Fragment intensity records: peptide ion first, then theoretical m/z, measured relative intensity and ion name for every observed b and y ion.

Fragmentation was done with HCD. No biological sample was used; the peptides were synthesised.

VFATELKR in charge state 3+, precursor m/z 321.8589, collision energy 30
175.119 100 y1
208.653 4 y3(2+)
303.214 20 y2
323.698 38 y5(2+)
359.216 19 y6(2+)
416.298 46 y3
432.751 6 y7(2+)
545.341 45 y4
646.388 85 y5
717.425 32 y6

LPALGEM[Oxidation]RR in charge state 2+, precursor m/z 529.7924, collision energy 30
175.119 66 y1
211.144 24 b2
282.181 45 b3
331.220 2 y2
389.205 10 y6(2+)
395.265 8 b4
424.724 14 y7(2+)
473.250 100 y8(2+)
478.255 22 y3
581.329 12 b6
664.320 11 y5
848.441 11 y7
884.466 14 b8

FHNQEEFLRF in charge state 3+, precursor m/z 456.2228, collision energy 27
166.086 4 y1
218.139 1 y3(2+)
264.122 3 b4(2+)
285.135 23 b2
291.674 10 y4(2+)
322.187 22 y2
328.643 8 b5(2+)
393.164 3 b6(2+)
399.178 14 b3
435.271 63 y3
527.236 29 b4
582.340 100 y4
601.291 2 b9(2+)
656.279 24 b5
711.382 43 y5
785.321 14 b6
840.425 3 y6
932.390 1 b7

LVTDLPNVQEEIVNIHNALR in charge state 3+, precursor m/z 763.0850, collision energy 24
175.119 1 y1
213.160 21 b2
314.207 4 b3
429.234 11 b4
473.283 2 y4
525.314 1 y9(2+)
542.318 10 b5
610.342 5 y5
718.386 3 y12(2+)
723.426 1 y6
767.920 3 y13(2+)
824.942 3 y14(2+)
837.469 5 y7
873.468 100 y15(2+)
930.010 11 y16(2+)
936.537 3 y8
987.524 10 y17(2+)
1038.048 52 y18(2+)
1049.621 1 y9
1087.582 2 y19(2+)
1178.664 1 y10
1307.707 1 y11
1435.765 2 y12

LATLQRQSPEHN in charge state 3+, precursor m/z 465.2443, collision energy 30
133.061 5 y1
185.128 26 b2
270.120 29 y2
286.176 5 b3
434.207 6 y7(2+)
496.215 20 y4
498.236 27 y8(2+)
554.778 24 y9(2+)
605.302 100 y10(2+)
640.821 65 y11(2+)

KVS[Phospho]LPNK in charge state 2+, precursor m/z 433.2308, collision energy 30
147.113 100 y1
228.171 25 b2
261.156 19 y2
358.208 75 y3
369.183 10 y6(2+)
471.293 17 y4
638.291 8 y5
719.349 17 b6
737.359 8 y6

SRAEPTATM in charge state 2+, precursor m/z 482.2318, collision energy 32
150.058 89 y1
222.614 2 b4(2+)
244.140 3 b2
251.106 72 y2
271.140 3 b5(2+)
315.178 4 b3
321.664 6 b6(2+)
357.182 4 b7(2+)
407.706 7 b8(2+)
444.220 58 b4
520.244 3 y5
541.273 5 b5
642.321 49 b6
713.358 100 b7
814.405 34 b8

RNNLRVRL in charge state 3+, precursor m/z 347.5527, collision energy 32
132.102 18 y1
271.151 46 b2
272.190 6 y4(2+)
288.203 18 y2
327.693 32 b5(2+)
377.228 22 b6(2+)
385.194 100 b3
387.271 52 y3
442.775 52 y7(2+)
498.278 28 b4

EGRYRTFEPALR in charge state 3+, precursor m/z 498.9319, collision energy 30
175.119 55 y1
228.650 33 y4(2+)
288.203 4 y2
331.672 19 b5(2+)
343.172 6 b3
359.240 7 y3
382.196 7 b6(2+)
455.730 6 b7(2+)
456.293 100 y4
495.280 5 y8(2+)
520.251 53 b8(2+)
568.778 6 b9(2+)
576.812 19 y9(2+)
585.336 19 y5
604.296 57 b10(2+)
660.838 35 b11(2+)
662.337 4 b5
732.404 13 y6
833.452 7 y7

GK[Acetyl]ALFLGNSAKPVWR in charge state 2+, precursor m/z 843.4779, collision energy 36
175.119 17 y1
228.134 64 b2
299.171 100 b3
361.198 7 y2
412.255 10 b4
479.267 1 y8(2+)
507.778 7 y9(2+)
557.319 51 y4
559.324 5 b5
564.320 5 y10(2+)
637.854 4 y11(2+)
685.414 12 y5
694.396 3 y12(2+)
729.914 2 y13(2+)
756.452 10 y6
843.472 30 b8
957.526 16 y8
1014.548 87 y9
1127.632 55 y10
1274.700 45 y11
1387.784 16 y12
1458.822 12 y13

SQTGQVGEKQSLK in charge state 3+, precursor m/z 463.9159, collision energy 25
147.113 3 y1
216.098 24 b2
317.146 2 b3
395.227 2 y7(2+)
444.761 3 y8(2+)
508.790 2 y9(2+)
537.301 20 y10(2+)
587.825 100 y11(2+)
603.382 1 y5
651.854 1 y12(2+)
789.446 5 y7
888.515 2 y8

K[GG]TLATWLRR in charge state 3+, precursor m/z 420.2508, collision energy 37
175.119 37 y1
315.695 3 y4(2+)
331.220 2 y2
366.219 9 y5(2+)
401.738 25 y6(2+)
444.304 5 y3
458.280 69 y7(2+)
508.804 100 y8(2+)
629.362 2 b5
630.383 4 y4
731.431 7 y5
802.468 7 y6
1016.600 1 y8

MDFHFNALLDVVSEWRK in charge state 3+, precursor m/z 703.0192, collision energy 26
402.722 20 y6(2+)
452.256 20 y7(2+)
602.776 60 b10(2+)
652.311 20 b11(2+)
705.368 100 y5
715.394 20 y12(2+)
788.928 60 y13(2+)
804.436 80 y6
857.457 40 y14(2+)
863.350 40 b7
976.435 40 b8
1018.532 40 y8
1204.546 40 b10

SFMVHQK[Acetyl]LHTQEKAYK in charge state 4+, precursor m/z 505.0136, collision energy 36
147.113 64 y1
235.108 60 b2
310.176 49 y2
366.148 2 b3
381.213 30 y3
434.232 4 y7(2+)
502.762 10 y8(2+)
509.308 13 y4
518.279 100 y12(3+)
546.280 3 b13(3+)
551.302 23 y13(3+)
559.304 10 y9(2+)
594.982 28 y14(3+)
624.314 4 b15(3+)
626.319 10 b10(2+)
638.351 19 y5
644.005 13 y15(3+)
644.356 32 y10(2+)
708.386 29 y11(2+)
766.409 15 y6
776.915 62 y12(2+)
818.917 4 b13(2+)
826.449 16 y13(2+)
867.457 37 y7
1004.516 18 y8
1117.600 9 y9
1287.706 5 y10